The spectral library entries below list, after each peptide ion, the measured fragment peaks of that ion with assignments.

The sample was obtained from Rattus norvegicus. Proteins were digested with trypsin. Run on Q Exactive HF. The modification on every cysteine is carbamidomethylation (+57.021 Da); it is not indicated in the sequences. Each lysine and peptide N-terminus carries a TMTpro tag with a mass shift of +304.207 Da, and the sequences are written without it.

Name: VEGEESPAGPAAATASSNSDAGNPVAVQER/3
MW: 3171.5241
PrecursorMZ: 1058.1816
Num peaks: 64
138.055 5
141.102 7 internal PA-CO
155.081 5 internal GP
169.097 10 internal PA
175.119 14 y(1)
226.118 18 internal PAG
240.134 10 internal PAA
244.129 5 internal AAT
268.162 7
297.156 7 internal AGPA
304.161 10 y(2)
311.171 6 internal NPV
341.182 6
394.208 16 internal PAGPA
404.283 15 b(1)
412.219 8 internal PAAAT
432.220 45 y(3)
465.245 9 internal PAGPAA
468.236 6
531.288 27 y(4)
533.325 12 b(2)
536.283 5
602.326 47 y(5)
719.390 23 b(4)
798.447 97 y(7)
848.431 52 b(5)
907.469 8 a(6)
912.489 15 y(8)
917.453 46 b(6)-H2O
934.461 8
935.464 100 b(6)
969.511 41 y(9)
974.558 6
1014.505 7 b(7)-H2O
1032.518 6 b(7)
1040.548 40 y(10)
1075.559 8 a(8)
1085.544 10 b(8)-H2O
1103.554 78 b(8)
1142.565 17 b(9)-H2O
1155.575 22 y(11)
1160.575 93 b(9)
1242.608 27 y(12)
1257.629 22 b(10)
1310.655 12 b(11)-H2O
1328.666 49 b(11)
1339.625 5 y(13)-NH3
1356.650 25 y(13)
1381.692 6 b(12)-H2O
1399.702 43 b(12)
1426.655 5 y(14)-NH3
1443.682 27 y(14)
1470.740 24 b(13)
1513.690 8 y(15)-NH3
1530.714 46 y(15)
1553.776 7 b(14)-H2O
1571.787 11 b(14)
1584.727 5 y(16)-NH3
1601.751 22 y(16)
1624.814 7 b(15)-H2O
1642.824 6 b(15)
1702.799 19 y(17)
1773.836 13 y(18)
2114.119 19
Match confidence: high, 99%

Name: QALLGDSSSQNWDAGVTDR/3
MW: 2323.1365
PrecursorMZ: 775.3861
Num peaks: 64
157.061 5 internal SS-H2O
158.092 3 y(1)-NH3
159.092 11 Imm-W
173.056 2 internal GD
175.071 3 internal SS
175.119 24 y(1)
203.066 2 internal DS
216.098 5 internal SQ
226.082 3
242.077 3 internal GDS-H2O
243.108 3 internal QN
244.093 3 internal DAG
260.088 3 internal GDS
273.119 2 y(2)-NH3
273.134 3 internal NW-CO
286.140 7 internal LGD
290.146 4 y(2)
301.129 2 internal NW
305.214 2 intact tag
323.225 3
355.157 3
374.167 4 y(3)-NH3
391.193 18 y(3)
405.277 2 a(1)
433.273 20 b(1)
476.315 3 a(2)
490.262 4 y(4)
504.310 57 b(2)
547.283 22 y(5)
589.399 10 a(3)
616.391 2
617.393 100 b(3)
618.320 52 y(6)
662.368 3
702.483 3 a(4)
716.321 2 y(7)-NH3
730.478 52 b(4)
733.347 45 y(7)
787.499 16 b(5)
902.403 3 y(8)-NH3
902.526 28 b(6)
919.426 33 y(8)
971.547 6 b(7)-H2O
989.558 15 b(7)
1016.443 9 y(9)-NH3
1033.469 36 y(9)
1058.579 7 b(8)-H2O
1076.590 7 b(8)
1143.516 3 y(10)-H2O
1144.501 10 y(10)-NH3
1145.611 6 b(9)-H2O
1161.528 11 y(10)
1163.624 3 b(9)
1213.521 2
1231.535 4 y(11)-NH3
1248.560 14 y(11)
1291.680 3 b(10)
1299.559 2
1318.568 3 y(12)-NH3
1335.591 7 y(12)
1405.724 4 b(11)
1422.624 4 y(13)
1591.802 2 b(12)
1594.672 4 y(15)
Match confidence: high, 99%

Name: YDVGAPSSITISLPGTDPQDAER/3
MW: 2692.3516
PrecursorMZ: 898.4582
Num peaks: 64
110.071 7
120.081 3
136.076 2 Imm-Y
138.055 3
167.081 3 internal PS-H2O
175.119 7 y(1)
185.092 3 internal PS
187.144 3 internal IT-CO
204.087 2
215.139 2 internal IT
226.119 3 internal PQ
230.170 2
236.103 8
254.113 11
272.124 2 internal DVG
284.160 7 internal SIT-H2O
302.171 2 internal SIT
305.214 3 intact tag
323.225 5
339.203 2
348.257 2
367.197 3
371.156 4 internal PGTD
375.199 8 y(3)
451.320 4
468.245 10
468.277 2 b(1)
486.256 2 internal PSSIT
583.305 7 b(2)
682.374 8 b(3)
698.310 2 y(6)-NH3
715.337 62 y(6)
739.395 19 b(4)
782.438 7 a(5)
810.432 100 b(5)
830.363 2 y(7)
907.485 3 b(6)
931.410 2 y(8)
976.509 3 b(7)-H2O
988.432 5 y(9)
994.518 7 b(7)
1045.526 3
1063.538 17 b(8)-H2O
1067.474 3 y(10)-H2O
1068.463 3 y(10)-NH3
1081.550 10 b(8)
1085.486 77 y(10)
1176.623 5 b(9)-H2O
1194.633 6 b(9)
1198.568 5 y(11)
1229.671 2
1277.670 8 b(10)-H2O
1285.602 11 y(12)
1295.680 10 b(10)
1398.687 2 y(13)
1477.786 3 b(12)-H2O
1499.736 2 y(14)
1616.850 3
2533.091 10
2536.098 11
2693.225 18
2924.552 3
3024.622 2
3095.656 2
Match confidence: high, 99%

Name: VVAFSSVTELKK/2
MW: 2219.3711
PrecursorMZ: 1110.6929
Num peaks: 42
230.170 3
233.180 2
305.214 3 intact tag
376.287 3 a(1)
388.287 1
404.282 12 b(1)
451.319 4 y(1)
503.351 8 b(2)
574.388 7 b(3)
693.461 1 a(4)
721.455 5 b(4)
808.488 3 b(5)
877.509 2 b(6)-H2O
883.621 6 y(2)
895.519 2 b(6)
976.578 2 b(7)-H2O
994.590 2 b(7)
996.705 5 y(3)
1095.630 2 b(8)
1125.747 3 y(4)
1206.667 1 b(9)-H2O
1224.678 3 b(9)
1226.795 7 y(5)
1325.864 2 y(6)
1337.764 3 b(10)
1412.895 4 y(7)
1499.927 6 y(8)
1608.925 1
1612.939 1
1646.995 4 y(9)
1718.032 6 y(10)
1770.063 5 b(11)
1817.100 6 y(11)
1916.169 3
1988.205 1
1990.212 1
2041.225 1
2045.236 1
2059.238 13
2063.251 11
2201.363 5
2219.371 100
Match confidence: high, 99%

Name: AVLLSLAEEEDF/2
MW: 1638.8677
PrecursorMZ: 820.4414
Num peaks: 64
120.081 20 Imm-F
136.076 4
157.133 2 internal LA-CO
166.086 15 y(1)
173.092 4 internal AE-CO
173.128 3 internal LS-CO
175.119 2
183.113 5 internal LS-H2O
185.128 3 internal LA
195.076 2
199.071 2
201.087 15 internal AE
201.123 5 internal LS
213.087 4
227.066 4 internal ED-H2O
230.170 2
231.097 5 internal EE-CO
235.108 2
241.082 18 internal EE-H2O
245.077 5 internal ED
259.092 14 internal EE
272.161 3 internal SLA
281.113 8 y(2)
294.705 3
296.197 4
305.214 3 intact tag
314.171 2 internal LAE
323.225 3
330.129 5 internal AEE
348.256 7 a(1)
352.114 2
356.109 6 internal EED-H2O
370.124 4 internal EEE-H2O
374.119 2 internal EED
376.251 16 b(1)
388.135 2 internal EEE
418.298 2
447.325 3 a(2)
451.319 4
475.320 32 b(2)
485.151 3
550.316 2
560.409 3 a(3)
587.399 2
588.404 54 b(3)
663.400 2
673.493 3 a(4)
701.488 53 b(4)
760.526 3 a(5)
769.508 2
770.509 100 b(5)-H2O
787.517 2
788.520 77 b(5)
792.444 5
855.598 5
873.609 4 a(6)
883.593 40 b(6)-H2O
901.604 13 b(6)
921.484 7
972.641 21 b(7)
997.540 2
1101.684 8 b(8)
1230.725 2 b(9)
1236.627 2
Match confidence: high, 99%

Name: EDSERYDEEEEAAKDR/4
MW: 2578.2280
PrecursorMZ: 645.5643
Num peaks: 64
136.076 2 Imm-Y
175.119 14 y(1)
230.170 2
233.180 2
305.214 2 intact tag
323.225 3
388.287 2
434.257 2 b(1)
549.284 8 b(2)
636.314 2 b(3)
765.358 2 b(4)
864.521 6 y(5)
904.432 2 b(5)-NH3
921.459 2 b(5)
993.564 3 y(6)
1038.408 2
1042.421 2
1122.607 3 y(7)
1146.992 2
1199.549 8 b(7)
1219.553 2
1223.565 2
1251.650 3 y(8)
1328.593 3 b(8)
1380.692 7 y(9)
1457.634 5 b(9)
1495.718 4 y(10)
1498.647 1
1558.683 1 a(10)
1586.677 7 b(10)
1658.779 6 y(11)
1687.724 2 a(11)
1715.719 8 b(11)
1786.757 2 b(12)
1814.883 3 y(12)
1852.799 1
1857.802 2 b(13)
1869.818 6
1873.832 8
1898.816 3
2030.957 16 y(14)
2145.983 4 y(15)
2192.943 2
2239.935 8
2243.976 6
2247.975 12
2257.959 29
2262.981 10
2265.985 20
2275.966 3
2285.955 8
2289.094 2
2289.967 2
2293.979 7
2347.058 3
2350.069 2
2358.055 2
2401.075 12
2405.106 17 b(15)
2418.095 64
2422.108 82
2448.096 15
2560.219 2
2578.231 100
Match confidence: high, 99%